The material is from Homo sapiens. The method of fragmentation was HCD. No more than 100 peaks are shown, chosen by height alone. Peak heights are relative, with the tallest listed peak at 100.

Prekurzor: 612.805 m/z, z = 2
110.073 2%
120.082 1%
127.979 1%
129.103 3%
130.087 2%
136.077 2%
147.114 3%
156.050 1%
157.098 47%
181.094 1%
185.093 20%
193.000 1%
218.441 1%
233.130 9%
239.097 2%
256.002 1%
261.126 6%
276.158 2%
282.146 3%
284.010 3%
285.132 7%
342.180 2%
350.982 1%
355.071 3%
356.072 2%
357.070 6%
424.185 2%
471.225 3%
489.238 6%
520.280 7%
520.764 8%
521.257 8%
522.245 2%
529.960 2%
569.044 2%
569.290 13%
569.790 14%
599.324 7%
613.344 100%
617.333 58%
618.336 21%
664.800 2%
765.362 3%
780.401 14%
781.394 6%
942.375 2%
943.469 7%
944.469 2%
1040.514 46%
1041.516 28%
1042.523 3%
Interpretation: SPPYYPPFEK
Reliability: 0.99
PTMs: none
Theoretical neutral mass: 1223.5863 Da
Bonds covered: 8 of 9
Protein's organism: Homo sapiens
Neutral mass: 1223.595 Da
Peaks accounted for: 120.082: immonium F, 129.103: y1-H2O, 130.087: y1-NH3, 136.077: immonium Y, 147.114: y1, 157.098: a2, 185.093: b2, 233.130: internal PY-CO, 261.126: internal PY, 276.158: y2, 282.146: b3, 471.225: internal PPFE, 520.280: y4, 520.764: y8++, 569.290: y9++, 569.790: y9++ isotope, 599.324: y5-H2O, 617.333: y5, 618.336: y5 isotope, 765.362: internal PYYPPF, 780.401: y6, 943.469: y7, 944.469: y7 isotope, 1040.514: y8, 1041.516: y8 isotope, 1042.523: y8 2nd isotope